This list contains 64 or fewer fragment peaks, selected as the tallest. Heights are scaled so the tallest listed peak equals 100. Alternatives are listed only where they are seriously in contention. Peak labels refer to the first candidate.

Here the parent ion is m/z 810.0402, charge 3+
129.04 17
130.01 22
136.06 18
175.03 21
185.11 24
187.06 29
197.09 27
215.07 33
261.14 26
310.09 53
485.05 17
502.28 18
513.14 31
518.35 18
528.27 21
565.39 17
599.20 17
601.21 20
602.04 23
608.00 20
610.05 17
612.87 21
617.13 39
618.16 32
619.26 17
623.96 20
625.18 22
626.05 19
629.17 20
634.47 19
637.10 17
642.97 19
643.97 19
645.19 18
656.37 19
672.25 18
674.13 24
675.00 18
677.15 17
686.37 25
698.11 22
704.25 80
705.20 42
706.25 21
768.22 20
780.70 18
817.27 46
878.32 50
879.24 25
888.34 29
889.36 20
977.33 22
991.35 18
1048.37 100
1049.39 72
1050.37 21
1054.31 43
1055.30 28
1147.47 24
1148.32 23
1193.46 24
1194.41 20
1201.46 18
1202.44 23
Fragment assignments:
y1 +R 175.03
y5 617.13
y6 +S 704.25
y7 +L 817.27
y8 +A 888.34
y9 +C 991.35
y10 +G 1048.37
y11 +V 1147.47
b2 +FL 261.14
b4 +HD 513.14
b5 +P 610.05
b7 +SA 768.22
y5-H2O 599.20
b20-H2O++ 1054.31
y6 isotope 705.20
y8 isotope 889.36
y10 isotope 1049.39
Possible sequences:
- FLHDPSAT(+79.97)QGFVGCALSSNIQR | 75%
- FLHDPS(+79.97)ATQGFVGCALSSNIQR | 25%
Neutral mass: 2427.099 Da

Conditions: Species sampled: Mus musculus. The instrument in this experiment was Orbitrap Fusion Lumos. Fragment tolerance: 0.5 m/z.